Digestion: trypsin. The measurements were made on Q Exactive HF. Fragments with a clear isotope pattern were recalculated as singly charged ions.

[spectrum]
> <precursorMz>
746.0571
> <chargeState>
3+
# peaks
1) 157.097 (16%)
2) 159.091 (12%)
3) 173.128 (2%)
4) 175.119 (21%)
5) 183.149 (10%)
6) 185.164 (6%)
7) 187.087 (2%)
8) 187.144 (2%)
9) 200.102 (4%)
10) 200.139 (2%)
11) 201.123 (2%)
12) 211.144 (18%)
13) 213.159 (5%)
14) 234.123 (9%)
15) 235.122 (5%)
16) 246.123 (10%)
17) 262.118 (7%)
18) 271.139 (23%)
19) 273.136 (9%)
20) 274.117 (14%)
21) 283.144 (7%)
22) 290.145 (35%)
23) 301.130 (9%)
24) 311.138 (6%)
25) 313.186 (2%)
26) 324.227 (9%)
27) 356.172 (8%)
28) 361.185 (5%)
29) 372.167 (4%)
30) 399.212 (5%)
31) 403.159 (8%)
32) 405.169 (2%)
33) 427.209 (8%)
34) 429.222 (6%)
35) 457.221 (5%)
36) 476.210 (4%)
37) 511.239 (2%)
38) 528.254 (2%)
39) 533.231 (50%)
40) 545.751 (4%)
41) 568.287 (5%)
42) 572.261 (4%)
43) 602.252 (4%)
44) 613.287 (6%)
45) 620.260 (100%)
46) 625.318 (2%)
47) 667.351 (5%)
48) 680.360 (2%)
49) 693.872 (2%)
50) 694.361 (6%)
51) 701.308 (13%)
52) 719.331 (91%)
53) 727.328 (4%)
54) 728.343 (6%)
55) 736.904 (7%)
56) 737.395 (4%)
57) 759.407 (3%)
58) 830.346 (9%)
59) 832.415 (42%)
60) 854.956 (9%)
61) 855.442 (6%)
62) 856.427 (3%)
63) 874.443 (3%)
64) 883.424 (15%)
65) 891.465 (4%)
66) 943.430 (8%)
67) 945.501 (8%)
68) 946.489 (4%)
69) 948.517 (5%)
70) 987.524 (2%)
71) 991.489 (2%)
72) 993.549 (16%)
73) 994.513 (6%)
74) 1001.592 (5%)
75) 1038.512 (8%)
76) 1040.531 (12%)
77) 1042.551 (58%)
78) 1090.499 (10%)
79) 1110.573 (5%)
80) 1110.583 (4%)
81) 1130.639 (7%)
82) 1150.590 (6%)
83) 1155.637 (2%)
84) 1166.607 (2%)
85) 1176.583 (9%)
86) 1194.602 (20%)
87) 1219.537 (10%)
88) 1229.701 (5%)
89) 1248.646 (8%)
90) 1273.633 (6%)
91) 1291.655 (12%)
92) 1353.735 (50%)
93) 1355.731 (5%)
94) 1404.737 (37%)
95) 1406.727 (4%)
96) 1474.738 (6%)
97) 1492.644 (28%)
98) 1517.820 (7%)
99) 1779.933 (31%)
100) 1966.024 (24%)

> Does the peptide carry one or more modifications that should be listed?
No modification to report.

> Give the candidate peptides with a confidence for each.
GVNWAAFHPTLPLIVSGADDR
Posterior probability: 0.99
Other candidates: -

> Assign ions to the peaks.
157.097 = b(2), 159.091 = imm. W, 175.119 = y(1), 183.149 = int(LP-28), 185.164 = int(IV-28), 211.144 = int(LP), 213.159 = int(IV), 271.139 = b(3), 273.136 = int(NW-28), 290.145 = y(2), 301.130 = int(NW), 324.227 = int(LPL), 356.172 = int(AFH), 372.167 = int(NWA), 405.169 = y(3), 427.209 = int(AAFH), 429.222 = a(4), 457.221 = b(4), 476.210 = y(4), 528.254 = b(5), 533.231 = y(5), 602.252 = y(6)-18, 620.260 = y(6), 693.872 = b(13)-18(2+), 694.361 = b(13)-17(2+), 719.331 = y(7), 728.343 = b(7)-18, 736.904 = y(14)-18(2+), 737.395 = y(14)-17(2+), 759.407 = b(14)(2+), 832.415 = y(8), 854.956 = y(16)(2+), 883.424 = b(8), 945.501 = y(9), 1040.531 = y(19)(2+), 1042.551 = y(10), 1155.637 = y(11), 1166.607 = a(11), 1176.583 = b(11)-18, 1194.602 = b(11), 1273.633 = b(12)-18, 1291.655 = b(12), 1353.735 = y(13), 1404.737 = b(13), 1517.820 = b(14), 1779.933 = y(17), 1966.024 = y(18)